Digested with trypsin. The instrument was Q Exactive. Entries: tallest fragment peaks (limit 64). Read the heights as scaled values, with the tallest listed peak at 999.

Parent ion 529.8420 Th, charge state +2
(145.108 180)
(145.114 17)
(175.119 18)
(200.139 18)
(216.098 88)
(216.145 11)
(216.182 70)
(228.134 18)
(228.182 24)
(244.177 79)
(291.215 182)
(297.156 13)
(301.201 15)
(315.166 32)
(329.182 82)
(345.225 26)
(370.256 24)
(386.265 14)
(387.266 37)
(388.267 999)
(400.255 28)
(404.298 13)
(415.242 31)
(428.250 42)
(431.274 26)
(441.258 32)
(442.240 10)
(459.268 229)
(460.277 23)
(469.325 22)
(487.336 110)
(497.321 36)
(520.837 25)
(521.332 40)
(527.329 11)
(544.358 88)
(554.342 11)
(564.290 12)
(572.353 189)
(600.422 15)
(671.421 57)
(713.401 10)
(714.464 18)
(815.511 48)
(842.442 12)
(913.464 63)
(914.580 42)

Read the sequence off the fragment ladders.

Neutral precursor mass: 1057.669 Da, from m/z 529.8420 at charge 2+.

The y series is read from the C-terminus and starts from water plus a proton (19.018):
y1 291.215: +272.197 = K(+144.10)
y2 388.267: +97.052 = P
y3 487.336: +99.069 = V
y4 600.422: +113.086 = L/I
y5 714.464: +114.042 = N
y6 815.511: +101.047 = T
How far from the last y ion to MH+? 243.17 = V with the terminal +144.10

Beginning at a proton (1.007), read the b ions from the N-terminus:
b1 244.177: +243.170 = V with the terminal +144.10
b2 345.225: +101.048 = T
b3 459.268: +114.043 = N
b4 572.353: +113.085 = L/I
b5 671.421: +99.068 = V
From the final b ion to the whole peptide (MH+ minus water): 369.25 = a gap (could be K(+144.10) + P, in either order)

Answer: the peptide is [iTRAQ4plex]-VTNIVPK[iTRAQ4plex], with calculated mass 1057.674 Da. Telling L from I takes more than these masses.

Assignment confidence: 99%
Matched peaks: y2 at 388.267; b3 at 459.268; b4 at 572.353; y1 at 291.215; tag ion at 145.108; y3 at 487.336; a4 at 544.358; internal TN at 216.098; internal TNI at 329.182; b1 at 244.177; a1 at 216.182; b5 at 671.421; y6 at 815.511; internal TNIV at 428.250; p-NH3(2+) at 521.332; b3-H2O at 441.258; a3 at 431.274; b2 at 345.225; p-H2O(2+) at 520.837; y2-H2O at 370.256; y3-H2O at 469.325; internal NI at 228.134; internal NI-CO at 200.139; y5 at 714.464; y4 at 600.422; b4-H2O at 554.342; b3-NH3 at 442.240